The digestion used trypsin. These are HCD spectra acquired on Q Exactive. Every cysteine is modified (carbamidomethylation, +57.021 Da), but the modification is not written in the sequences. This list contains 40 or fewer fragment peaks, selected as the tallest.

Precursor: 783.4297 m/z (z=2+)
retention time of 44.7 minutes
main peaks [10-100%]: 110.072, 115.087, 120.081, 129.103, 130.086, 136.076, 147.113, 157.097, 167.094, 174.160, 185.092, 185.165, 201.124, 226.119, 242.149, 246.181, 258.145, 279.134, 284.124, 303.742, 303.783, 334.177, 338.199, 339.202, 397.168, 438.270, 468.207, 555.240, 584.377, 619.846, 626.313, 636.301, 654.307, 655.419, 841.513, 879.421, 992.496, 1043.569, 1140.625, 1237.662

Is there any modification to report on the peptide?
The answer is no.

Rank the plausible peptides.
  AGLSPPSDASVPQIVK - secure, 99%

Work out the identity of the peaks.
ion	m/z
y5+	584.377
internal PQI	339.202
y1-H2O+	129.103
y1+	147.113
internal VPQI	438.270
y2+	246.181
y11+	1140.625
y1-NH3+	130.086
internal PPSDA	468.207
internal PPSD	397.168
internal GLS	258.145
b3+	242.149
internal PPSDAS	555.240
y10+	1043.569
y8+	841.513

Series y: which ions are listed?
y1, y2, y5, y8, y10 and y11.